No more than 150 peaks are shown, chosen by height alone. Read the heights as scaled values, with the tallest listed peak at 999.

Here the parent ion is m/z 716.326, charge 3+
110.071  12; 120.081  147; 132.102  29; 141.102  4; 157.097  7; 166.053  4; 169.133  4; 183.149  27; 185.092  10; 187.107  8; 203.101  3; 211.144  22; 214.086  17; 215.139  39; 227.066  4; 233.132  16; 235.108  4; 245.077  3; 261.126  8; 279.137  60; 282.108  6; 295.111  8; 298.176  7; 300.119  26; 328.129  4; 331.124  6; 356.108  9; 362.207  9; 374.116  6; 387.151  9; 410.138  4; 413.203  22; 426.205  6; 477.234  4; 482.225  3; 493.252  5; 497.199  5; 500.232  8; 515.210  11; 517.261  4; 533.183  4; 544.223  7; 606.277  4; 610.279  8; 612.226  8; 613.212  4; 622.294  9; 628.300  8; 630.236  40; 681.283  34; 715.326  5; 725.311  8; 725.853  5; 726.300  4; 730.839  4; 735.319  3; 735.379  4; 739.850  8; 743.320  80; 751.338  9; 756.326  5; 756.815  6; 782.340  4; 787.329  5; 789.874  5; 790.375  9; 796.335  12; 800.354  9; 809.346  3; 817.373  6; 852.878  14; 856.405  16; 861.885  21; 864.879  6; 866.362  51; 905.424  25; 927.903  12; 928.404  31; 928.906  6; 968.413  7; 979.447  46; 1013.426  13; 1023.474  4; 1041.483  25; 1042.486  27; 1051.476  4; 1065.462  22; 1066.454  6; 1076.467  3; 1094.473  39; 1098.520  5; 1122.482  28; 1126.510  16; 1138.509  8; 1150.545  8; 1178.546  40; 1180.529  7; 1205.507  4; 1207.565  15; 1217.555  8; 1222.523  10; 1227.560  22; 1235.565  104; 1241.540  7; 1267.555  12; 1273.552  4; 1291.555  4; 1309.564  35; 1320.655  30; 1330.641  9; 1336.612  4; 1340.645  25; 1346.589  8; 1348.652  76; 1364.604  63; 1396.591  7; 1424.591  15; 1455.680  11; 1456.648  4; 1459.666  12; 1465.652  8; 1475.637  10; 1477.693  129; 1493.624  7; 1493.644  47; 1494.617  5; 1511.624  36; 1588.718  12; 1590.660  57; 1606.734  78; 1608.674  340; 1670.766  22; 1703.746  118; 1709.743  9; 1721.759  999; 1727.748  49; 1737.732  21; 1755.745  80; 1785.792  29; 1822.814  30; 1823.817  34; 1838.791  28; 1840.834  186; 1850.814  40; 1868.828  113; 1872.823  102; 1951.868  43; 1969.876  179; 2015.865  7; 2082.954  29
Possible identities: {"LPSDSQDLGQHGLEEDFM(+15.99)L": "99%"}
PTMs: oxidation on M18; Chemical formula: C91H139N23O35S; Share of listed intensity explained: 67%; Source protein: Serglycin (SRGN, P10124); Taxon: Homo sapiens
Assignments:
- imm. H, 110.071
- imm. F, 120.081
- y1, 132.102
- internal PS-CO, 157.097
- a2, 183.149
- internal PS, 185.092
- b2, 211.144
- y2-CH4SO, 215.139
- internal ED-H2O, 227.066
- internal ED, 245.077
- y2-H2O, 261.126
- y2, 279.137
- internal PSD-H2O, 282.108
- internal FM(+15.99), 295.111
- b3, 298.176
- internal PSD, 300.119
- internal DSQ, 331.124
- y3-CH4SO, 362.207
- internal PSDS, 387.151
- internal DFM(+15.99), 410.138
- b4, 413.203
- y3, 426.205
- y4-CH4SO, 477.234
- b5-H2O, 482.225
- b5, 500.232
- internal PSDSQ, 515.210
- y5-CH4SO, 606.277
- b6-H2O, 610.279
- b6, 628.300
- internal PSDSQD, 630.236
- a7, 715.326
- b7-H2O, 725.311
- b7-NH3, 726.300
- b14-NH3 2+, 730.839
- y6-CH4SO, 735.319
- b7, 743.320
- y13-H2O 2+, 751.338
- b16-NH3 2+, 852.878
- b8, 856.405
- y8-CH4SO, 905.424
- b10-H2O, 1023.474
- b10, 1041.483
- y9-CH4SO, 1042.486
- a11, 1150.545
- b11, 1178.546
- a12, 1207.565
- b12-H2O, 1217.555
- y11-CH4SO, 1227.560
- b12, 1235.565
- y11-H2O, 1273.552
- y11, 1291.555
- a13, 1320.655
- b13-H2O, 1330.641
- y12-CH4SO, 1340.645
- b13, 1348.652
- y13-CH4SO, 1455.680
- b14, 1477.693
- b15-H2O, 1588.718
- b15, 1606.734
- y15-CH4SO, 1670.766
- b16-H2O, 1703.746
- b16, 1721.759
- y16-CH4SO, 1785.792
- a17, 1840.834
- b17-H2O, 1850.814
- b17, 1868.828
- y17-CH4SO, 1872.823
- b18-CH4SO, 1951.868
- y18-CH4SO, 1969.876
- b18, 2015.865

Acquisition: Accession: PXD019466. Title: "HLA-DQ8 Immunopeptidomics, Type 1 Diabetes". Derived from Homo sapiens. Peptides presented by HLA-DQ8 were immunopurified from one EBV-transformed B lymphoblastoid cell line to identify linear, spliced and modified peptides. The design is a single sample split into HPLC fractions, with no comparison between conditions. Sample details: material: B lymphoblastoid cells (EBV-transformed), HLA-DQ8 immunopurified peptides; extract: anti-HLA-DQ immunoaffinity, acid elution. No protease was added before measurement. Instrument: Orbitrap Fusion.